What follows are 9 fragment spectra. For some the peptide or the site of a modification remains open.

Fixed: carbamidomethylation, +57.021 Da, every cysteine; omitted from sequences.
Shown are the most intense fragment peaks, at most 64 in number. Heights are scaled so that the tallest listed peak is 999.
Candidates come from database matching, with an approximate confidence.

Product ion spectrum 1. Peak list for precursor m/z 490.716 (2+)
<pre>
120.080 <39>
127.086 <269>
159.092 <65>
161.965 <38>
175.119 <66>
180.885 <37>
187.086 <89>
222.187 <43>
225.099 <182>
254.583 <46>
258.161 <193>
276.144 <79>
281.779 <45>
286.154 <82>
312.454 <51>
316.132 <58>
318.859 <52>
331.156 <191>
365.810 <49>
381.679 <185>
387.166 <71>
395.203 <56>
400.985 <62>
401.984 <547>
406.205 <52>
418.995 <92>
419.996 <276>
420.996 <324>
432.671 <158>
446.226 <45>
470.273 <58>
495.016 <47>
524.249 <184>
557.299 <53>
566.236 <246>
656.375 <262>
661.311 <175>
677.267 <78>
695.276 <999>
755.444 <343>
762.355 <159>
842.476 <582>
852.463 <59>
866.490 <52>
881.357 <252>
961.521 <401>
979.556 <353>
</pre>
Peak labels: 695.276 is y6 | 881.357 is y7 | 566.236 is y5 | 258.161 is a2 | 432.671 is y7-NH3²⁺ | 286.154 is b2 | 677.267 is y6-H2O | 175.119 is y1 | 159.092 is W immonium | 406.205 is y4
Proposed sequence: VWECSSGR 0.98
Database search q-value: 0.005 | Observed mass: 979.417 Da

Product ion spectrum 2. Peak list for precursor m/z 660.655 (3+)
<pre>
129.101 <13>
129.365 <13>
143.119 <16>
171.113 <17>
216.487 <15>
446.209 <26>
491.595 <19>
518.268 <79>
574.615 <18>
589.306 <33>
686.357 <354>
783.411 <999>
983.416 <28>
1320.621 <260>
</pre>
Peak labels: 783.411 is y9 | 686.357 is y8 | 518.268 is y6 | 589.306 is y7 | 983.416 is b9 | 446.209 is b4 | 171.113 is b2 | 143.119 is a2
Proposed sequence: AVQM(+15.99)YTSEGLTPPAGAGASR 0.90
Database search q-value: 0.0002 | Observed mass: 1978.943 Da

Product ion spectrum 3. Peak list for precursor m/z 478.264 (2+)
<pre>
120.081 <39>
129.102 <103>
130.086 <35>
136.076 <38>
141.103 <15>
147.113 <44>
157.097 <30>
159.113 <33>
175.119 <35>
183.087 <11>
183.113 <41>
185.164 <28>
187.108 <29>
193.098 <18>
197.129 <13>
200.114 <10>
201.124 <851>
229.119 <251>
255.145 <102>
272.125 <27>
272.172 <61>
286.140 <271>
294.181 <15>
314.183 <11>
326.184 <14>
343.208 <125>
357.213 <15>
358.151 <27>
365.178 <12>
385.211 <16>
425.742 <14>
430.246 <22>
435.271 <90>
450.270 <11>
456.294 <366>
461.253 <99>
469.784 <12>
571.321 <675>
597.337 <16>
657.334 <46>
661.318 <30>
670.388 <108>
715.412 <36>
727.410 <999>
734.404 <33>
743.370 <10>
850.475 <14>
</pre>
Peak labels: 727.410 is y7 | 201.124 is a2 | 571.321 is y5 | 456.294 is y4 | 286.140 is b3 | 229.119 is b2 | 343.208 is y3 | 670.388 is y6 | 129.102 is int GV-CO | 255.145 is y2-NH3 | 272.172 is y2 | 175.119 is y1 | 157.097 is int GV | 272.125 is int GVD | 385.211 is b4 | 357.213 is a4 | 326.184 is y3-NH3
Proposed sequence: DLGVDIAPR 0.99
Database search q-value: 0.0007 | Observed mass: 954.513 Da

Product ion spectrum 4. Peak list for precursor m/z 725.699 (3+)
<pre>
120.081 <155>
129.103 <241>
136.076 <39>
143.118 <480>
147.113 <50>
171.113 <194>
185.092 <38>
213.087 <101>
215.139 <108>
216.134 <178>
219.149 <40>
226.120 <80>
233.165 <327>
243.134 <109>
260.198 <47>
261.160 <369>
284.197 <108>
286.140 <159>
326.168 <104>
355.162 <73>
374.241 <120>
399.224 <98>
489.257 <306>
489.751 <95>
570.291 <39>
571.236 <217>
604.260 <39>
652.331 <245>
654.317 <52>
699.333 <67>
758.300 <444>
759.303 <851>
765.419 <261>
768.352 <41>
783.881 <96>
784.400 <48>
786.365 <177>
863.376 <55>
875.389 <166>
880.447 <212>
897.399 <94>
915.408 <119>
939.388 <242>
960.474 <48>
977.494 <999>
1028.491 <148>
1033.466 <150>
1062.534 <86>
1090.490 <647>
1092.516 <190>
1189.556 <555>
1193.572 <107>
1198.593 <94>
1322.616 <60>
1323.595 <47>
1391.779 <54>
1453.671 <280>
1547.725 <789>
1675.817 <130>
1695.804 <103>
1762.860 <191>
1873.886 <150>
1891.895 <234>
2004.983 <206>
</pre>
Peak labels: 977.494 is y8 | 1547.725 is y13 | 143.118 is a2 | 765.419 is y6 | 652.331 is y5 | 129.103 is y1-H2O | 1891.895 is y16 | 571.236 is int PQETD | 880.447 is y7 | 2004.983 is y17 | 171.113 is b2 | 1762.860 is y15 | 1092.516 is y9 | 216.134 is int SK | 1873.886 is y16-H2O | 1675.817 is y14 | 374.241 is y3 | 243.134 is int LE | 215.139 is int LE-CO | 284.197 is b3 | 1193.572 is y10 | 213.087 is int DP | 1198.593 is b11 | 226.120 is int PQ | 355.162 is int PQE | 1322.616 is y11 | 147.113 is y1 | 960.474 is y8-NH3 | 260.198 is y2 | 136.076 is Y immonium | 604.260 is int PDLYD | 185.092 is int DP-CO
Proposed sequence: GLLESKPQETDPDLYDNLK 0.99
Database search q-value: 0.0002 | Observed mass: 2174.075 Da

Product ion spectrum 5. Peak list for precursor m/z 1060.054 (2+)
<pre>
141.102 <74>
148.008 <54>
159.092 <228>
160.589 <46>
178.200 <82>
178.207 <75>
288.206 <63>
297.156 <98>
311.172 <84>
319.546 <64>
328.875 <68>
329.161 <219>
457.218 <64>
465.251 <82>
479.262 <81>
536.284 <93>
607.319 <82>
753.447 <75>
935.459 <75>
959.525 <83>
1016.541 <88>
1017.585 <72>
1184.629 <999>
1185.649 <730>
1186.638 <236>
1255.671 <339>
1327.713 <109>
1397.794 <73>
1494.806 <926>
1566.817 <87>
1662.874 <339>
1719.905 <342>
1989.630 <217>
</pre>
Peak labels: 1184.629 is y11 | 1494.806 is y15 | 1719.905 is y18 | 1255.671 is y12 | 1662.874 is y17 | 159.092 is W immonium | 329.161 is b3 | 297.156 is int AGPA | 1016.541 is y9 | 311.172 is int APAA | 959.525 is y8 | 479.262 is int PAPAAA | 935.459 is b11 | 457.218 is b5 | 288.206 is y2
Proposed sequence: AAWAGPAPAAAPAGPPGPHWLR 0.90
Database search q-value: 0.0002 | Observed mass: 2118.093 Da

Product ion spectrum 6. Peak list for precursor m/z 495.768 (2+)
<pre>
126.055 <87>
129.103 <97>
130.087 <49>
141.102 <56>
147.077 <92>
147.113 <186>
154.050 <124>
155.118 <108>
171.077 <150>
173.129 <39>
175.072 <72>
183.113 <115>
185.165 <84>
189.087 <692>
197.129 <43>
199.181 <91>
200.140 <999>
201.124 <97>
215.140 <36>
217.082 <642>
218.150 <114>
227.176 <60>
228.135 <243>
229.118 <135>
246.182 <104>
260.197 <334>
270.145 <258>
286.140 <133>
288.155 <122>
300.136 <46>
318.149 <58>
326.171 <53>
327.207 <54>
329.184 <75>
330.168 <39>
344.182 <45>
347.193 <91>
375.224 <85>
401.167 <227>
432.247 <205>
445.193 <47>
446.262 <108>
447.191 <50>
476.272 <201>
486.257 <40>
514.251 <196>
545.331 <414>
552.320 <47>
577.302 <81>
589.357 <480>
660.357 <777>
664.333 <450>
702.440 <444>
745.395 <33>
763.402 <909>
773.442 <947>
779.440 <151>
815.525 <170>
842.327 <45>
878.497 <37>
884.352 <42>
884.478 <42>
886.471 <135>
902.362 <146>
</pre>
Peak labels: 200.140 is a2 | 763.402 is y7 | 664.333 is y6 | 228.135 is b2 | 147.113 is y1 | 218.150 is y2 | 446.262 is y4 | 201.124 is y2-NH3 | 129.103 is y1-H2O | 347.193 is y3 | 577.302 is y5 | 329.184 is y3-H2O | 318.149 is int VSM | 327.207 is b3 | 447.191 is int SMVE | 130.087 is y1-NH3 | 300.136 is int VSM-H2O | 330.168 is y3-NH3 | 745.395 is y7-H2O
Proposed sequence: NIVSMVEAK 0.99
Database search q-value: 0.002 | Observed mass: 989.521 Da

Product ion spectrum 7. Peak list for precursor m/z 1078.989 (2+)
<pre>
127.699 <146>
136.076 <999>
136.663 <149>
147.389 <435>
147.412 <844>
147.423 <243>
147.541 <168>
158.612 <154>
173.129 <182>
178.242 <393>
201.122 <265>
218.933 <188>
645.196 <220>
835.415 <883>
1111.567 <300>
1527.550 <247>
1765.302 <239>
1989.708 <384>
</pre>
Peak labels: 136.076 is Y immonium | 835.415 is y9 | 1111.567 is y11 | 201.122 is b2 | 173.129 is a2
Proposed sequence: SLYYENEM(+15.99)LYSASSGGELK 0.60 / something unlisted 0.40
Observed mass: 2155.963 Da

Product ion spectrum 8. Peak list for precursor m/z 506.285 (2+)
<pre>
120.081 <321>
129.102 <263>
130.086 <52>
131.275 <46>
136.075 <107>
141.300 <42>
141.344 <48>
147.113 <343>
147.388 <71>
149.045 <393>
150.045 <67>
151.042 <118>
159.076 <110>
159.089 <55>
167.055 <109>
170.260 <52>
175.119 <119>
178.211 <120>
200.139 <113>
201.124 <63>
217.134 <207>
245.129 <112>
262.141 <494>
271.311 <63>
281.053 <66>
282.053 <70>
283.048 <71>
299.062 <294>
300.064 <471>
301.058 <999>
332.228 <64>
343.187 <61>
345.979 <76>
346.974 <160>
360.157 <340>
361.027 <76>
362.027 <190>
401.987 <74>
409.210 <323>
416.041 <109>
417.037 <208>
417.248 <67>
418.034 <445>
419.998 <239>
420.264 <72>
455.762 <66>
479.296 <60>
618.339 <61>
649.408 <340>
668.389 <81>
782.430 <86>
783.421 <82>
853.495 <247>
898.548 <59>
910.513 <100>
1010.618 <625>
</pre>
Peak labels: 147.113 is y1 | 649.408 is y6 | 120.081 is F immonium | 129.102 is y1-H2O | 853.495 is y8 | 159.076 is b2 | 910.513 is y9 | 455.762 is y9²⁺ | 332.228 is y3 | 479.296 is y4 | 130.086 is y1-NH3
Proposed sequence: TGGFGLFGKK 0.99
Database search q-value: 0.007 | Observed mass: 1010.555 Da

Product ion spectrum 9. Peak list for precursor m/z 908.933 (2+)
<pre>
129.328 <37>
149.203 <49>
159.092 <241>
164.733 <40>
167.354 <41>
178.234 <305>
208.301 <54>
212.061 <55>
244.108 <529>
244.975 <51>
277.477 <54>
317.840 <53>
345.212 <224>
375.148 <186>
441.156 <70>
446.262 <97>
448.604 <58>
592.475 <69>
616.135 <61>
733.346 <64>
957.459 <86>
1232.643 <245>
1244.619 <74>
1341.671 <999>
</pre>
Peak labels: 1341.671 is y12 | 244.108 is b2 | 159.092 is W immonium | 345.212 is y3 | 375.148 is b3 | 446.262 is y4 | 1244.619 is y11
Proposed sequence: WGMTPSTVNAYYTPTK 0.90
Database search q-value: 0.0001 | Observed mass: 1815.851 Da

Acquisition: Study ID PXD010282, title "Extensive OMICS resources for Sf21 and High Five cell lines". The study covers Spodoptera frugiperda and Trichoplusia ni. The digesting enzyme was trypsin. These are deconvoluted peaks, so an ion of higher charge, the precursor included, can appear at its 1+ m/z.